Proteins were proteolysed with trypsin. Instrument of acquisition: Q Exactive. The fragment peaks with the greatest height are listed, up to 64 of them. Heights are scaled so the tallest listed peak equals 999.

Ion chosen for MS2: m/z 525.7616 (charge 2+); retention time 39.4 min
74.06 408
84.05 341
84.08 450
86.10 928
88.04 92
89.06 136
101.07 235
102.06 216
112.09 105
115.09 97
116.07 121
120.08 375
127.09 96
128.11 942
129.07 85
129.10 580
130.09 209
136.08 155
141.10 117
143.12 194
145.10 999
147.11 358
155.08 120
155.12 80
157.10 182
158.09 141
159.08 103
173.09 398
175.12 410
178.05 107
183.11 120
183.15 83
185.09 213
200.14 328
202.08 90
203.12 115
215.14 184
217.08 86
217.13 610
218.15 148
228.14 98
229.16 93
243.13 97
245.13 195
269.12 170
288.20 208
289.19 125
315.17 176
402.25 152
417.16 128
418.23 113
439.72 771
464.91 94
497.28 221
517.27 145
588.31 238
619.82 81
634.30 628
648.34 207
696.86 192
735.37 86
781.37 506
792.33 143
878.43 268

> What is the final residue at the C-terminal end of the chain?
K = lysine.

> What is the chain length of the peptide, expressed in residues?
The peptide has 10 residues.

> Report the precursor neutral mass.
1049.509 Da, from (m/z − 1.00728) × 2.

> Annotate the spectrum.
- 147.11: y1
- 218.15: y2
- 289.19: y3
- 418.23: y4
- 634.30: y6
- 781.37: y7
- 878.43: y8
- 439.72: y8^2
- 173.09: b2
- 129.10: y1-H2O
- 130.09: y1-NH3
- 200.14: y2-H2O
- 155.08: b2-H2O
- 74.06: a1
- 145.10: a2
- 417.16: internal SEEA
- 84.05: Imm-E-H2O
- 84.08: Imm-K-NH3
- 102.06: Imm-E
- 120.08: Imm-F

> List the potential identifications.
  TAPFSEEAAK, secure, 99%